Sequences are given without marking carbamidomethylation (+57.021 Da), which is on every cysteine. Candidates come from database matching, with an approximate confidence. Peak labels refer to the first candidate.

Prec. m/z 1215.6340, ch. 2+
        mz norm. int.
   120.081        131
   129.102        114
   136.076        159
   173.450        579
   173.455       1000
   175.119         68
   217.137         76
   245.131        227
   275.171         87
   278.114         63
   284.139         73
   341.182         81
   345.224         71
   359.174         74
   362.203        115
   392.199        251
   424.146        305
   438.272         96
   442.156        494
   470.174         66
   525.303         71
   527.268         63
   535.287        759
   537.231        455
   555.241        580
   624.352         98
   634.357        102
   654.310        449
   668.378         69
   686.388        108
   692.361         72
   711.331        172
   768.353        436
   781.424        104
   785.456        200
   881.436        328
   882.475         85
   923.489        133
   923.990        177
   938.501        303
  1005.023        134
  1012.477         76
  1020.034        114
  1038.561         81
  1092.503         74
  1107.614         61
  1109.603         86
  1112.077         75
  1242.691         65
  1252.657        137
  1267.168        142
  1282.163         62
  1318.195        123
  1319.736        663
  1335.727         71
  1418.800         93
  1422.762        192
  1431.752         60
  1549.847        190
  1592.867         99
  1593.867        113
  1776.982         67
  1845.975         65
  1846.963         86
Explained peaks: imm F = 120.081, y1-H2O+ = 129.102, imm Y = 136.076, a2+ = 217.137, b2+ = 245.131, y2+ = 275.171, y3+ = 362.203, b3+ = 392.199, y6-NH3+ = 692.361, y8+ = 938.501, y18++ = 1020.034, y11+ = 1252.657, y13+ = 1422.762, y15+ = 1592.867, y15+ isotope = 1593.867
Peptide: LMFYPWGIGINSLTQSFLSQK - 90%
Formula: C115H172N26O30S
Mass error: +3.3 ppm
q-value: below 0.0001
Neutral mass: 2429.253 Da
Stretches of unproven order: L1-M2, Y4-W6, G7-I8, G9-I10, N11-L13, T14-L18, Q20-K21

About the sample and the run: Species in the dataset: Sulfurospirillum multivorans and Sulfurospirillum cavolei NBRC 109482. Protein digestion was performed with trypsin. Fragmentation was carried out by HCD, with Orbitrap Fusion as the instrument.